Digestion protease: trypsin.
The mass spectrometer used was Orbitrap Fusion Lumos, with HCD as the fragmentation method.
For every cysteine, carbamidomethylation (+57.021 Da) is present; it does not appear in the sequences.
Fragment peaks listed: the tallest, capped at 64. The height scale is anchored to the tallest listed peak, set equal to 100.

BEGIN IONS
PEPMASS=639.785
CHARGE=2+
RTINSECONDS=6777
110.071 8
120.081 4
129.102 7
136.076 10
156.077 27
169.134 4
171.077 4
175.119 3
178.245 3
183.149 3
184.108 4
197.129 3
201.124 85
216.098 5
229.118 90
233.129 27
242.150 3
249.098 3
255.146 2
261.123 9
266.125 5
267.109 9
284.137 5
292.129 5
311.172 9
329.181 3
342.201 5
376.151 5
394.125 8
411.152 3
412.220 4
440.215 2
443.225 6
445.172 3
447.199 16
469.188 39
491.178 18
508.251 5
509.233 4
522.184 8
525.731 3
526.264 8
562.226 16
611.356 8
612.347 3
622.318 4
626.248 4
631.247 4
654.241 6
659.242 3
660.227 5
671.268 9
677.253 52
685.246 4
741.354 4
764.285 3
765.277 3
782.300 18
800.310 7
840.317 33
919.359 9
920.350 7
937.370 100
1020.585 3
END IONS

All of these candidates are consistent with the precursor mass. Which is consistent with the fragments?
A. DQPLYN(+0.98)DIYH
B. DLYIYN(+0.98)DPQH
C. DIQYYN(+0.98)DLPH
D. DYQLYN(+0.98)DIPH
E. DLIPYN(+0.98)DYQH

E fits best. Matched b and y ions by option: 1 for A, 4 for B, 3 for C, 1 for D and 11 for E.

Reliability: high, 99%
Assignments:
- 110.071: imm(H)
- 136.076: imm(Y)
- 156.077: y1
- 201.124: a2
- 229.118: b2
- 233.129: int(PY-CO)
- 261.123: int(PY)
- 266.125: y2-H2O
- 267.109: y2-NH3
- 284.137: y2
- 292.129: int(YQ)
- 342.201: b3
- 376.151: int(PYN(+0.98))
- 394.125: int(YN(+0.98)D)
- 447.199: y3
- 469.188: y7^2
- 491.178: int(PYN(+0.98)D)
- 522.184: int(N(+0.98)DYQ)
- 525.731: y8^2
- 562.226: y4
- 654.241: int(PYN(+0.98)DY)
- 659.242: y5-H2O
- 660.227: y5-NH3
- 677.253: y5
- 782.300: int(PYN(+0.98)DYQ)
- 840.317: y6
- 919.359: y7-H2O
- 920.350: y7-NH3
- 937.370: y7